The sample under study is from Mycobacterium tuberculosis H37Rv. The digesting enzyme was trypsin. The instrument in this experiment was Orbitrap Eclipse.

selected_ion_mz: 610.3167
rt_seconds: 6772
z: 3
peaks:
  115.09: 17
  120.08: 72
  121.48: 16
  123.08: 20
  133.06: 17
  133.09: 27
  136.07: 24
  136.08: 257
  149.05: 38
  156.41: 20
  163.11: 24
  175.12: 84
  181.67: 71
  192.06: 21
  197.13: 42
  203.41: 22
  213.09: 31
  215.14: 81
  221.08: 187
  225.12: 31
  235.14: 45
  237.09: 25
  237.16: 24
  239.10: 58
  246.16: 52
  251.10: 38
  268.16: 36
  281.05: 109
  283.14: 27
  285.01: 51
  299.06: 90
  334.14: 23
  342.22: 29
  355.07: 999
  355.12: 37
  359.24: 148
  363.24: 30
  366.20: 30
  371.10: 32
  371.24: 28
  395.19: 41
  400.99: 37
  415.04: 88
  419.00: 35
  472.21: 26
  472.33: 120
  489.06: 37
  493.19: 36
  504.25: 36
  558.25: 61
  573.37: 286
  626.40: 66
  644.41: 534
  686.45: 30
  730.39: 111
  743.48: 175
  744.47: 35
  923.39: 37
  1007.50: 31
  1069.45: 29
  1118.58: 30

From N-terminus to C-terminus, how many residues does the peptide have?
Its length is 16 residues.

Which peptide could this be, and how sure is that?
ELSTYVDDYVATLIAR
Certainty: near certain
Next best: nothing close

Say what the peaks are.
136.08 (imm Y), 175.12 (y1), 215.14 (a2), 225.12 (b2-H2O), 246.16 (y2), 342.22 (y3-NH3), 359.24 (y3), 363.24 (y7-H2O++), 472.33 (y4), 493.19 (internal-YVDD), 573.37 (y5), 626.40 (y6-H2O), 644.41 (y6), 743.48 (y7), 923.39 (b8), 1118.58 (y10-H2O)

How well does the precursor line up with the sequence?
Taking 610.3158 as the calculated m/z, the error equals +1.5 ppm.

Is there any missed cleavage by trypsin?
No site was missed.